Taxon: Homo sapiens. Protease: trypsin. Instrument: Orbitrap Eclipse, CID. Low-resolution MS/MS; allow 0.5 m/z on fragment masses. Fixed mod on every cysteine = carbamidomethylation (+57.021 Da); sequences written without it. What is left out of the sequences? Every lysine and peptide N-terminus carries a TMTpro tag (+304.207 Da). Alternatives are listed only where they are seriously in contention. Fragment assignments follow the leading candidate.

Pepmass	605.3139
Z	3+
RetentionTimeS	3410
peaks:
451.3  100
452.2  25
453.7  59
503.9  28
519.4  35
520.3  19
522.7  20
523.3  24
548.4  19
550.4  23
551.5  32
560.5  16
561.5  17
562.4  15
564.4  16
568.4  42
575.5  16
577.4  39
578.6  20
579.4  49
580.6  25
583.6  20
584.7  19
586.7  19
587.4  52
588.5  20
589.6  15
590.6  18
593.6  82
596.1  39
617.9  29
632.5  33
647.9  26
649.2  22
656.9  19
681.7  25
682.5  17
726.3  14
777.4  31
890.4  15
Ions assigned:
b6++	519.4
b7++	583.6
a3	632.5
b8++	647.9
y5	649.2
y6	777.4
y7	890.4
Proposed peptides:
1. NLQTYLQEEDTR (fairly high)
Modifications: only the fixed ones
Calculated monoisotopic mass: 1812.9178 Da
Intensity explained: 16%
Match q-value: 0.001
Taxon: Homo sapiens
Order taken from the database: N1-Y5, E9-R12